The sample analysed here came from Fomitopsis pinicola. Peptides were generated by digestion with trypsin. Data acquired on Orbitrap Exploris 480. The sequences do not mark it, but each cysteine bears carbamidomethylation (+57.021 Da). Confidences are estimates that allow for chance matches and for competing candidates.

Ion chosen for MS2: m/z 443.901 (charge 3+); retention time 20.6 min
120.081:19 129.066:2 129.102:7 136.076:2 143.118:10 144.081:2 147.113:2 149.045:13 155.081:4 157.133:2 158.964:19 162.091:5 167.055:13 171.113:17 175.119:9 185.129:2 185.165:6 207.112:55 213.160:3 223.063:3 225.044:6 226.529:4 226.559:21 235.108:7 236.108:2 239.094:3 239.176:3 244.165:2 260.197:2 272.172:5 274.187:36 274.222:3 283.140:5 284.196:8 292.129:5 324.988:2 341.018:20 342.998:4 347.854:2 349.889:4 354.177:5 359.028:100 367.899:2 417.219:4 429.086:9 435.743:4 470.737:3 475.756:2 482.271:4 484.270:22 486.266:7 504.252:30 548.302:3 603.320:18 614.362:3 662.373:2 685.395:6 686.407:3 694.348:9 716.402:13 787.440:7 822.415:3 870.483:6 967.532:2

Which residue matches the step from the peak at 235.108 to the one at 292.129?
The gap is 57.021, which matches glycine (G), residue mass 57.021.

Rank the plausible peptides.
SFGAPGQAKPDVR
How sure: 0.99

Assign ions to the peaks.
a2 (207.11), y2 (274.19), y9^2 (484.27), immonium F (120.08), y1 (175.12), b2 (235.11), y4 (486.27), y6 (685.40), y8 (870.48), internal PGQ (283.14), b3 (292.13), internal APGQ (354.18), y8^2 (435.74), internal PGQAK (482.27), y11^2 (548.30), y5 (614.36), y9 (967.53), y9-NH3^2 (475.76)
Probably mixed in: VALVSGANR (2+), giving b2 (171.11), b3 (284.20), y4 (417.22), y5 (504.25), y6 (603.32), y7 (716.40), y8 (787.44)